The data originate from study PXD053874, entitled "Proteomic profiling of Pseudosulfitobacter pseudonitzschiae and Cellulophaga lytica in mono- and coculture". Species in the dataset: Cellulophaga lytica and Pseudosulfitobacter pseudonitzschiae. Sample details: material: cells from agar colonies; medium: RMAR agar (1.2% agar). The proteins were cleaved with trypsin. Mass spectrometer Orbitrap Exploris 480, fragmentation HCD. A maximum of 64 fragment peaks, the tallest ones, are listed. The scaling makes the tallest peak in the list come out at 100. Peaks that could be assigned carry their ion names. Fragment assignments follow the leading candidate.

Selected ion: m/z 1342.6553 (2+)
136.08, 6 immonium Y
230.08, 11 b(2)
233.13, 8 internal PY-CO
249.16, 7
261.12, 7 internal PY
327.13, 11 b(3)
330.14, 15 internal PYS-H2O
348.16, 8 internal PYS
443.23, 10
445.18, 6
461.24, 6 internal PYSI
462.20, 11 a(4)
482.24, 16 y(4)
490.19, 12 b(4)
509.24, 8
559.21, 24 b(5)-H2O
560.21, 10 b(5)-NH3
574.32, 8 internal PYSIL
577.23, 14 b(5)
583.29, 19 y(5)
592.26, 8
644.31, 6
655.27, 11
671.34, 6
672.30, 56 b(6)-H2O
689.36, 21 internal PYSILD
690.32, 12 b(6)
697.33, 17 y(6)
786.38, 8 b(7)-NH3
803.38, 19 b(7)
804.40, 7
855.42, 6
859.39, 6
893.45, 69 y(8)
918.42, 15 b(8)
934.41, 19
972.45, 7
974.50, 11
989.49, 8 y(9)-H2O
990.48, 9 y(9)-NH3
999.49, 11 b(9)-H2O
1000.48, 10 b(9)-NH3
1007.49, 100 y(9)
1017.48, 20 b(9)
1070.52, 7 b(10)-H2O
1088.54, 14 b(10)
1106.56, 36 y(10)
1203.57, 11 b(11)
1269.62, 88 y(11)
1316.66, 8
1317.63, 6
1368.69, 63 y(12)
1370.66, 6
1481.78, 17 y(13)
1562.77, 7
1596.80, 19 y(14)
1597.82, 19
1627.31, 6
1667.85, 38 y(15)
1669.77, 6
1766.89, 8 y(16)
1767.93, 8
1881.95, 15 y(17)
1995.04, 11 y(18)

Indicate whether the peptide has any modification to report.
No reportable modification.

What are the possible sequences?
DNPYSILDVADIVYVNPVNTGYSR (confidence 0.90)

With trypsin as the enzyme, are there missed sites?
None.

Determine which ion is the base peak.
Peak at m/z 1007.49, assigned y(9): the last 9 residues (NPVNTGYSR), charge 1+.